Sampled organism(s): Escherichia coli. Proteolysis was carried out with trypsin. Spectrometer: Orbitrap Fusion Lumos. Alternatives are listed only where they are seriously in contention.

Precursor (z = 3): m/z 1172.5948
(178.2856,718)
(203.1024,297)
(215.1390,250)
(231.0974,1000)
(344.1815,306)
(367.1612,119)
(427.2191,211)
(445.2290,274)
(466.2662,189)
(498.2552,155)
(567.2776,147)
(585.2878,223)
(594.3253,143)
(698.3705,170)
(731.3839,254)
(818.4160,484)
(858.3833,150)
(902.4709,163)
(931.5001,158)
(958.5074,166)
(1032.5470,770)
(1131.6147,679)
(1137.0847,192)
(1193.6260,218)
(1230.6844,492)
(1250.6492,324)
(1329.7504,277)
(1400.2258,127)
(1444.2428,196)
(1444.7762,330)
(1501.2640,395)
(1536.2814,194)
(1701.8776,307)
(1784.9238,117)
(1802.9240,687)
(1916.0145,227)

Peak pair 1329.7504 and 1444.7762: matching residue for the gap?
The step is 115.0258; aspartate (D) has residue mass 115.0269 and matches it.

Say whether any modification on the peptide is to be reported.
No, none to report.

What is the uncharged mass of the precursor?
The calculation (m/z − 1.00728) × 3 returns 3514.763 Da.

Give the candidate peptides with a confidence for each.
#1 TEITANSADINLEDLITQEDVVVTLSHQGYVK, confident, 99%

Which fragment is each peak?
466.2662: y4; 594.3253: y5; 731.3839: y6; 818.4160: y7; 931.5001: y8; 1032.5470: y9; 1131.6147: y10; 1230.6844: y11; 1329.7504: y12; 1444.7762: y13; 1701.8776: y15; 1802.9240: y16; 1916.0145: y17; 958.5074: y17^2; 1137.0847: y20^2; 1193.6260: y21^2; 1250.6492: y22^2; 1400.2258: y25^2; 1536.2814: y28^2; 231.0974: b2; 344.1815: b3; 445.2290: b4; 1784.9238: y16-H2O; 427.2191: b4-H2O; 498.2552: b5-H2O; 203.1024: a2; 215.1390: int(IT)

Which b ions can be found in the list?
b2, b3 and b4.

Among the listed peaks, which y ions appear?
y4, y5, y6, y7, y8, y9, y10, y11, y12, y13, y15, y16, y17, y20, y21, y22, y25 and y28.

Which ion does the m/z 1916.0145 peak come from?
Assignment for m/z 1916.0145: y17, i.e. the last 17 residues (ITQEDVVVTLSHQGYVK), charge 1+.

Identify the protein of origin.
DNA gyrase subunit A (gyrA, P0AES4), residues 519 to 550.